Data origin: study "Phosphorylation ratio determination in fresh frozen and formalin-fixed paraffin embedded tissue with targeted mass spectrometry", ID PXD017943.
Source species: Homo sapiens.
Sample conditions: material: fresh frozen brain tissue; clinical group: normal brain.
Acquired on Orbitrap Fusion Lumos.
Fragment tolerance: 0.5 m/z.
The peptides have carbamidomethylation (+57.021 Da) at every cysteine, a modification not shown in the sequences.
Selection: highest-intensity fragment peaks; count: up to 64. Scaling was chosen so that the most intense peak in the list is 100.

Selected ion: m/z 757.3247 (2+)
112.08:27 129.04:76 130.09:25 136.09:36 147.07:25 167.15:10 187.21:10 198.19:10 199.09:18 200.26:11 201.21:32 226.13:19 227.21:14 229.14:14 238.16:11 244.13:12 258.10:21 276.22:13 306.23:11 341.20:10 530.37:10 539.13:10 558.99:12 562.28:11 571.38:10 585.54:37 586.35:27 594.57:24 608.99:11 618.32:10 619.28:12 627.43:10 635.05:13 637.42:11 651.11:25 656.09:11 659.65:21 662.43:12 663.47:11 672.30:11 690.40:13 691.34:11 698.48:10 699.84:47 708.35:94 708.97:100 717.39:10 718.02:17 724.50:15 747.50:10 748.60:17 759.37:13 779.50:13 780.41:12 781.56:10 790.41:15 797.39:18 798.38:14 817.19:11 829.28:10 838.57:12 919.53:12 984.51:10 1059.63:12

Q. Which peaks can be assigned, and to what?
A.
y_1 147.07
y_2 276.22
y_5 662.43
y_6 790.41
y_7 919.53
y_11^2+ 699.84
b_2 229.14
y_1-H2O 129.04
y_9-H3PO4 1059.63
a_2 201.21
prec-H3PO4^2+ 708.35
prec-H2O^2+ 748.60

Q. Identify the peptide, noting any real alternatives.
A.
1. DLQS[+79.9663]AEKEEQEK, confident, 99%

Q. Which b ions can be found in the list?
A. b2.

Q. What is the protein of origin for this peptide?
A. Synaptotagmin-1 (SYT1, P21579), residues 262 to 273.

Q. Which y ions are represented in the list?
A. y1, y2, y5, y6, y7 and y11.